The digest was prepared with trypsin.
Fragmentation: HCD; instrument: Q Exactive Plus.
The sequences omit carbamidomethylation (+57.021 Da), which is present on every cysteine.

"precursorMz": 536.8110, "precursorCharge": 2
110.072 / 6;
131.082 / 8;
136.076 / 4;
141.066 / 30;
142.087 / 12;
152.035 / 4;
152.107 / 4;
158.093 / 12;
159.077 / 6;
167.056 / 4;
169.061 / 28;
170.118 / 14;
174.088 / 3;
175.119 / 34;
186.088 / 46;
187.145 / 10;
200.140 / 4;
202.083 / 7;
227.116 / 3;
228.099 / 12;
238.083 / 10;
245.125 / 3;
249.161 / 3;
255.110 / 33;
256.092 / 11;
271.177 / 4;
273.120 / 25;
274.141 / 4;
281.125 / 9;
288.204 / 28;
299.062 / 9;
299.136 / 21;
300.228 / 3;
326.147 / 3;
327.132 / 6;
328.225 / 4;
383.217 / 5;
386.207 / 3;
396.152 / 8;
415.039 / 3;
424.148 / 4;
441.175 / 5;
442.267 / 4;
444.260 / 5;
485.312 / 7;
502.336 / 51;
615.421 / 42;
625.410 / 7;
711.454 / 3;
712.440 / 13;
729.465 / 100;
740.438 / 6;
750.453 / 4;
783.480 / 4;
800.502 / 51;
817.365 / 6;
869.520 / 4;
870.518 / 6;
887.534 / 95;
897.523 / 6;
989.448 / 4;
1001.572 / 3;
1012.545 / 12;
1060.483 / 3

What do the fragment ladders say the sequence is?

Precursor: m/z 536.8110; charge: 2+; neutral mass: 1071.607 Da.

Reading from the C-terminal end, the y series starts at water plus a proton (19.018):
y1 175.119: +156.101 = R
y2 288.204: +113.085 = L/I
y? 502.336: +214.132 = a mass that would fit L/I + T
y? 615.421: +113.085 = L/I
y? 729.465: +114.044 = N
y? 800.502: +71.037 = A
y? 887.534: +87.032 = S
y? 1001.572: +114.038 = N
Gap from the last y ion to MH+: 71.04 = A

b ions read from the N-terminal end; the starting point is a proton (1.007):
b2 186.088: +185.081 = a mass that would fit A + N, or G + Q
b3 273.120: +87.032 = S

Reading, N- to C-terminus: ANSANL<214.132>LR (unresolved stretches are given as masses). Each L may be isoleucine.

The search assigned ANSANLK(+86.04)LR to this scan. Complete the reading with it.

214.132: K(+86.04), 214.132 by calculation
Calculated mass 1071.604 Da; observed 1071.607 Da.

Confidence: 90%
Labelled peaks: 131.082 internal SA-CO; 141.066 internal SA-H2O; 158.093 a2; 159.077 internal SA; 169.061 b2-NH3; 174.088 internal NS-CO; 175.119 y1; 186.088 b2; 202.083 internal NS; 245.125 a3; 255.110 b3-H2O; 256.092 b3-NH3; 271.177 y2-NH3; 273.120 b3; 288.204 y2; 300.228 internal LK(+86.04)-CO; 326.147 b4-H2O; 327.132 b4-NH3; 328.225 internal LK(+86.04); 386.207 internal SANL; 441.175 b5-NH3; 442.267 internal NLK(+86.04); 485.312 y3-NH3; 502.336 y3; 615.421 y4; 712.440 y5-NH3; 729.465 y5; 783.480 y6-NH3; 800.502 y6; 869.520 y7-H2O; 887.534 y7; 1001.572 y8